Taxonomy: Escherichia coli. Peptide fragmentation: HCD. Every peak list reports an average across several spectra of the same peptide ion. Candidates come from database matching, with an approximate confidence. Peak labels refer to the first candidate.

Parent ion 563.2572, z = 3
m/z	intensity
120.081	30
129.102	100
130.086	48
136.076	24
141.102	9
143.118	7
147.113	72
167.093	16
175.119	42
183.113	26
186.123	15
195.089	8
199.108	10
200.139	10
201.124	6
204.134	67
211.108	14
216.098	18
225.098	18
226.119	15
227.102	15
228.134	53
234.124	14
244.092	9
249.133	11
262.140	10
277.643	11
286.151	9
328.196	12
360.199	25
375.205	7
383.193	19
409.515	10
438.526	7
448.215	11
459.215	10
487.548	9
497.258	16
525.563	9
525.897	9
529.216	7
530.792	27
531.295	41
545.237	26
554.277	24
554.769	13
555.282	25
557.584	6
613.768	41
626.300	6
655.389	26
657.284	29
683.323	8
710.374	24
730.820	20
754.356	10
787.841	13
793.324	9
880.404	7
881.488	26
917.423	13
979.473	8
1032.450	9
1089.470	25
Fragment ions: 120.081 -> imm. F, 136.076 -> imm. Y, 175.119 -> y1, 200.139 -> a2, 211.108 -> b2-NH3, 228.134 -> b2, 277.643 -> y4++, 286.151 -> y2-NH3, 360.199 -> y3, 375.205 -> b3, 438.526 -> y11+++, 459.215 -> y7++, 487.548 -> y12+++, 525.563 -> y13+++, 525.897 -> y13+++ isotope, 545.237 -> y9++, 554.277 -> y4, 557.584 -> prec-NH3+++, 613.768 -> y10++, 657.284 -> y11++, 683.323 -> y5, 730.820 -> y12++, 754.356 -> y6, 787.841 -> y13++, 917.423 -> y7, 1032.450 -> y8, 1089.470 -> y9
Ranked matches:
* LNFSHGDYAEH(+57.02)GQR, 80%
* LNFSHGDYAE(+57.02)HGQR, 20%
Same sequence; the site is what is uncertain.
Protein match: Pyruvate kinase I (pykF, P0AD61)
Position in protein: 33-46
Taxon: Escherichia coli